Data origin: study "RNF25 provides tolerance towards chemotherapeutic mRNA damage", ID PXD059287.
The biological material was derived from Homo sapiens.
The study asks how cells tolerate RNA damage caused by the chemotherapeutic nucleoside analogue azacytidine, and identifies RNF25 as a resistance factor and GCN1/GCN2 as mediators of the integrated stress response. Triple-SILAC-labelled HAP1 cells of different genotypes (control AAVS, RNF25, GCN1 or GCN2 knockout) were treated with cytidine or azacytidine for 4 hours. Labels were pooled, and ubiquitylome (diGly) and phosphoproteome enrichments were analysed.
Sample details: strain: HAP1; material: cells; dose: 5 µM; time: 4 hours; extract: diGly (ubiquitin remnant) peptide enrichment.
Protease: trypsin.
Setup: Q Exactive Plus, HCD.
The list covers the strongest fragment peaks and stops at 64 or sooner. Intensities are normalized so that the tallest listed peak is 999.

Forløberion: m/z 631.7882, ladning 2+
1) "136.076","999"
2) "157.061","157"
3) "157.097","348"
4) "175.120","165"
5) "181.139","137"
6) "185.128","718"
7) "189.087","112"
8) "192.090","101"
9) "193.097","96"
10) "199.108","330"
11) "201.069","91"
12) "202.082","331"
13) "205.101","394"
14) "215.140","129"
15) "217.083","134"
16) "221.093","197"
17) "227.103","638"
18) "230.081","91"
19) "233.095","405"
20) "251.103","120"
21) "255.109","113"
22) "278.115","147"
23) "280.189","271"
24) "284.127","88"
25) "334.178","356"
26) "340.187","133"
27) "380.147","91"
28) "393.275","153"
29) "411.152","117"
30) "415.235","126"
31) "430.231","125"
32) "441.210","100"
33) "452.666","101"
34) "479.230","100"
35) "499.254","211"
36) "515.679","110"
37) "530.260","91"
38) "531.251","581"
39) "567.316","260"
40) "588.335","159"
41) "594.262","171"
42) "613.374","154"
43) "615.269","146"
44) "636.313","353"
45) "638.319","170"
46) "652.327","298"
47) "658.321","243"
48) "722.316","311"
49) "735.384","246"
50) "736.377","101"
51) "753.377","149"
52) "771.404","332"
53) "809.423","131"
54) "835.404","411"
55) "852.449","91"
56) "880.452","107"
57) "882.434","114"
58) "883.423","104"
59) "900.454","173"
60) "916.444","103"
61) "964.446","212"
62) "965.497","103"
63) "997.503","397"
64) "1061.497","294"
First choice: SNPEIQDFM(ox)R(+10), probability 99%
Theoretical neutral mass: 1261.5637 Da
Precursor mass error: -1.4 ppm
Protein: Beta-hexosaminidase subunit alpha (HEXA, P06865)
Organism: Homo sapiens
Fragment assignments: 185.128 [y(1)], 479.230 [y(3)], 594.262 [y(4)], 722.316 [y(5)], 835.404 [y(6)], 964.446 [y(7)], 1061.497 [y(8)], 531.251 [y(8)^2], 202.082 [b(2)], 415.235 [y(3)-CH4SO], 530.260 [y(4)-CH4SO], 658.321 [y(5)-CH4SO], 771.404 [y(6)-CH4SO], 997.503 [y(8)-CH4SO], 499.254 [y(8)-CH4SO^2], 411.152 [b(4)-NH3], 340.187 [PEI internal]